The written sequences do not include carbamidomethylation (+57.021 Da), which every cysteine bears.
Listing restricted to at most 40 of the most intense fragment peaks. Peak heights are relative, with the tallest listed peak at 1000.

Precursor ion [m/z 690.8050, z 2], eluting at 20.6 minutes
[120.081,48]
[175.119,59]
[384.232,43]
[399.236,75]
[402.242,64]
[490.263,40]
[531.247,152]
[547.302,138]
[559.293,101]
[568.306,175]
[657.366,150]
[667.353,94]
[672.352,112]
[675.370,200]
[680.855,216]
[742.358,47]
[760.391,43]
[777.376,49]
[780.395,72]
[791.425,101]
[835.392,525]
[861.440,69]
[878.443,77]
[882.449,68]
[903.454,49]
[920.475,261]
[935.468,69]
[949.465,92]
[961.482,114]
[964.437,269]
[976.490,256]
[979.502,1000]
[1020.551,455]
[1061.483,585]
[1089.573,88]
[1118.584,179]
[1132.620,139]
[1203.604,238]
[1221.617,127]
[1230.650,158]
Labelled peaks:
175.119 → y1
547.302 → y5
835.392 → y7
964.437 → y8
1061.483 → y9
531.247 → y9++
120.081 → Imm-F
Call: FGDPECQGLMAR
P(correct): 99%
Lower-ranked matches: nothing close
PTMs: only the fixed ones
Formula: C57H89N17O19S2
Theoretical neutral mass: 1379.5962 Da
Precursor mass error: -0.5 ppm
Bonds covered: 5 of 11
Protein match: phosphoribosylamine--glycine ligase (PPAR00522_LOCUS16415, A0A7S0VGP5)
Protein positions: 332-343
Order not shown by the fragments: F1-D3, C6-Q7, G8-A11

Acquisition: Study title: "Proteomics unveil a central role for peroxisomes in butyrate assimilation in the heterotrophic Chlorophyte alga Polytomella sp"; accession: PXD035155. Biological source: Polytomella sp. SAG 198.80. Conditions of this sample: strain: SAG 198.80; material: cells; medium: HAP medium with acetate (1 gC/L); time: exponential growth phase. Peptides were generated by digestion with trypsin. Run on Q Exactive HF.